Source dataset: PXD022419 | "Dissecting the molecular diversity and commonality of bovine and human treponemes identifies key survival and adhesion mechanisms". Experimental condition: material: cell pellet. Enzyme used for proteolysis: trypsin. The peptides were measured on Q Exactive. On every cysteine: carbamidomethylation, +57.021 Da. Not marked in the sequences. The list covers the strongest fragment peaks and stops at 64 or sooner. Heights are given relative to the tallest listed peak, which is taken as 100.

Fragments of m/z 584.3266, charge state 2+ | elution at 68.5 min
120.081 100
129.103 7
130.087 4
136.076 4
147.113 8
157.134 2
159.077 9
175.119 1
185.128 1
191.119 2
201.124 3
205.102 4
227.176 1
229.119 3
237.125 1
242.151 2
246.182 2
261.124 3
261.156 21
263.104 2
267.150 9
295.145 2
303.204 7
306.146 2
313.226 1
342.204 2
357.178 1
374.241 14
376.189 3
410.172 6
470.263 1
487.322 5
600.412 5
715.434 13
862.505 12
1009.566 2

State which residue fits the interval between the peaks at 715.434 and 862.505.
The two peaks differ by 147.071; this matches phenylalanine (F), residue mass 147.068.

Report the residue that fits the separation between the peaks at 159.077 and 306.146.
Gap: 147.069 | Match: phenylalanine (F) | Residue mass: 147.068

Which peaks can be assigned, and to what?
y1 +K = 147.11, y2 +V = 246.18, y3 +G = 303.20, y4 +A = 374.24, y5 +I = 487.32, y6 +I = 600.41, y7 +D = 715.43, y8 +F = 862.51, y9 +F = 1009.57, b2 +SA = 159.08, b3 +F = 306.15, y1-H2O = 129.10, y1-NH3 = 130.09, internal-IA-CO = 157.13, internal-IA = 185.13, internal-DI-CO = 201.12, internal-II = 227.18, internal-DI = 229.12, internal-IAG = 242.15, internal-FD = 263.10, internal-FF-CO = 267.15, internal-FF = 295.15, internal-DII = 342.20, internal-FDI = 376.19, internal-FFD = 410.17, Imm-F = 120.08

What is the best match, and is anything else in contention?
SAFFDIIAGVK - 99%

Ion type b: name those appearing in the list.
b2 and b3.